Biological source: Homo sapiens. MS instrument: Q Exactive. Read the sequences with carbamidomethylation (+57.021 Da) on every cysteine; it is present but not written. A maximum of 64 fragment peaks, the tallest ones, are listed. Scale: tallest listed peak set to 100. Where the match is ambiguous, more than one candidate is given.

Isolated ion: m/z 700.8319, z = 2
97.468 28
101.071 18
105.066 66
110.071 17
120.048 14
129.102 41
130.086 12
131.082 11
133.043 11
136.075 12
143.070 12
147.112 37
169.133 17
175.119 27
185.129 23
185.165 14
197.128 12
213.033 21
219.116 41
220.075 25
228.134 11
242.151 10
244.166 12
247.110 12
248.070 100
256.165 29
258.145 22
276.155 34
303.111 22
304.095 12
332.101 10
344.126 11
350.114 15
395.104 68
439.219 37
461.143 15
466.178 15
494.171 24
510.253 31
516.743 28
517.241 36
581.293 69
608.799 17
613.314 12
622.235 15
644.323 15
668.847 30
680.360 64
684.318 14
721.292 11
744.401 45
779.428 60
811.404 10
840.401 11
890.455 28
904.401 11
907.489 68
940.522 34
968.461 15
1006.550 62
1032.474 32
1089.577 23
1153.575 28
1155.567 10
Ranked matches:
1. SCM[Oxidation]VQVVAAYEK [confident, 99%]
Precursor error: +1.2 ppm
Intensity explained: 58%
Order not shown by the fragments: S1-C2
Ions assigned:
97.468 28 unassigned
101.071 18 immonium Q
105.066 66 unassigned
110.071 17 unassigned
120.048 14 unassigned
129.102 41 y1-H2O
130.086 12 y1-NH3
131.082 11 unassigned
133.043 11 immonium C(cam)
136.075 12 immonium Y
143.070 12 unassigned
147.112 37 y1
169.133 17 unassigned
175.119 27 unassigned
185.129 23 unassigned
185.165 14 unassigned
197.128 12 unassigned
213.033 21 unassigned
219.116 41 internal M[Oxidation]V-CO
220.075 25 a2
228.134 11 internal VQ
242.151 10 internal VAA
244.166 12 unassigned
247.110 12 internal M[Oxidation]V
248.070 100 b2
256.165 29 unassigned
258.145 22 y2-H2O
276.155 34 y2
303.111 22 unassigned
304.095 12 unassigned
332.101 10 unassigned
344.126 11 unassigned
350.114 15 unassigned
395.104 68 b3
439.219 37 y3
461.143 15 unassigned
466.178 15 a4
494.171 24 b4
510.253 31 y4
516.743 28 unassigned
517.241 36 unassigned
581.293 69 y5
608.799 17 unassigned
613.314 12 unassigned
622.235 15 b5
644.323 15 unassigned
668.847 30 unassigned
680.360 64 y6
684.318 14 unassigned
721.292 11 b6
744.401 45 unassigned
779.428 60 y7
811.404 10 unassigned
840.401 11 unassigned
890.455 28 y8-NH3
904.401 11 unassigned
907.489 68 y8
940.522 34 unassigned
968.461 15 unassigned
1006.550 62 y9
1032.474 32 unassigned
1089.577 23 y10-CH4SO
1153.575 28 y10
1155.567 10 unassigned